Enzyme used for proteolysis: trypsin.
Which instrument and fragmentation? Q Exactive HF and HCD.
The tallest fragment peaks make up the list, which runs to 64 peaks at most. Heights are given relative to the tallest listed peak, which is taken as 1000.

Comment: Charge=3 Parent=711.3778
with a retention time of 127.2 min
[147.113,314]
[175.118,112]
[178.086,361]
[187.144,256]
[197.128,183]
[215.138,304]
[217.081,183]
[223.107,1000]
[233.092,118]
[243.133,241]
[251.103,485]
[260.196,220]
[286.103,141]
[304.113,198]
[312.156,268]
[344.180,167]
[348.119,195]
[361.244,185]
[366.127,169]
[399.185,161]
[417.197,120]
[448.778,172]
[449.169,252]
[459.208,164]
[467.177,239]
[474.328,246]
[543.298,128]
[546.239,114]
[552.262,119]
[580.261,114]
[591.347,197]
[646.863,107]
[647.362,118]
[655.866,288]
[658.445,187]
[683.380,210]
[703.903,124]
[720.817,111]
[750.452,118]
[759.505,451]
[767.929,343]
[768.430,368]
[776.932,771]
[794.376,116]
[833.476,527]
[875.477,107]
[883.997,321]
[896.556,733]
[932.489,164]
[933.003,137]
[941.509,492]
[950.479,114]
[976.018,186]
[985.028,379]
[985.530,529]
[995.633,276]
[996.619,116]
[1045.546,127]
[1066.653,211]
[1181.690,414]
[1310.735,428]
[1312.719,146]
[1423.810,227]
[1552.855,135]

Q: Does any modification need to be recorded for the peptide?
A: None.

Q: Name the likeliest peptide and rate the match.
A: YSDTLELEDAVHTAILTLK
Estimated confidence: almost certain, 99%

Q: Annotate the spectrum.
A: 147.113 (y1); 187.144 (internal TL-CO); 197.128 (internal TL-H2O); 215.138 (internal TL); 217.081 (internal DT); 223.107 (a2); 233.092 (b2-H2O); 243.133 (internal LE); 251.103 (b2); 260.196 (y2); 286.103 (internal SDT-H2O); 304.113 (internal SDT); 344.180 (internal TLE); 348.119 (b3-H2O); 361.244 (y3); 366.127 (b3); 417.197 (internal SDTL); 448.778 (y8++); 449.169 (b4-H2O); 459.208 (internal DTLE); 467.177 (b4); 474.328 (y4); 552.262 (a5); 580.261 (b5); 591.347 (y11++); 646.863 (y12-H2O++); 647.362 (y12-NH3++); 655.866 (y12++); 658.445 (y6); 703.903 (y13-NH3++); 759.505 (y7); 767.929 (y14-H2O++); 768.430 (y14-H2O++ isotope); 776.932 (y14++); 833.476 (y15++); 875.477 (y16-NH3++); 883.997 (y16++); 896.556 (y8); 933.003 (y17-NH3++); 941.509 (y17++); 976.018 (y18-H2O++); 985.028 (y18++); 985.530 (y18++ isotope); 995.633 (y9); 1066.653 (y10); 1181.690 (y11); 1310.735 (y12); 1423.810 (y13); 1552.855 (y14)